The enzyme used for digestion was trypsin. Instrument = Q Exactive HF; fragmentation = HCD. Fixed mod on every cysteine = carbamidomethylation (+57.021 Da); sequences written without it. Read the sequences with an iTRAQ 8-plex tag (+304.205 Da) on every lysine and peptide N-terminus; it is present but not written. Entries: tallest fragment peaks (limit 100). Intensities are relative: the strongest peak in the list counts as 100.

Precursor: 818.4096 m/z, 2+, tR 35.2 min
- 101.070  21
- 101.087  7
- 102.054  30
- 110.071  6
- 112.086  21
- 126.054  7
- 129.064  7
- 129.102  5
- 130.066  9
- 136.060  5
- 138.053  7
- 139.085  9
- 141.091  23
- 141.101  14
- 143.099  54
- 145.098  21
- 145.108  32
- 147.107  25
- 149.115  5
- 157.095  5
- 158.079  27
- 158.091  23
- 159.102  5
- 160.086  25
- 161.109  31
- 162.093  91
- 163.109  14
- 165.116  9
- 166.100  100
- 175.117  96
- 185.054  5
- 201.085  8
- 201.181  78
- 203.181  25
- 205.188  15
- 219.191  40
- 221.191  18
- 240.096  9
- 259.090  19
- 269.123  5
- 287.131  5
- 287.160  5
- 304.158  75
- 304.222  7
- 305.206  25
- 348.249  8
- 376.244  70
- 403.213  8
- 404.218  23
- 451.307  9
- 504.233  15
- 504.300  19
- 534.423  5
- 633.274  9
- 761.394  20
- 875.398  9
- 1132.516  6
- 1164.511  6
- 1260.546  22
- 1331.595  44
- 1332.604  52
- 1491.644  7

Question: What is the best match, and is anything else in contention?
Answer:
#1 AQQELEEAEER [confident]

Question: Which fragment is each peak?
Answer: y1+ at 175.12, y2+ at 304.16, y4+ at 504.23, y5+ at 633.27, y7+ at 875.40, y10+ at 1260.55, b1+ at 376.24, b2+ at 504.30, b4+ at 761.39, y1-NH3+ at 158.09, y2-NH3+ at 287.13, a1+ at 348.25, imm(Q) at 101.07, imm(E) at 102.05, imm(R-NH3) at 112.09, tag ion at 305.21

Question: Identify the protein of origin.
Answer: Myosin heavy chain, muscle (Mhc, P05661), residues 1898 to 1908 (not unique: other genes encoding it, 1).

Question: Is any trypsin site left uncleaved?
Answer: Count: 0.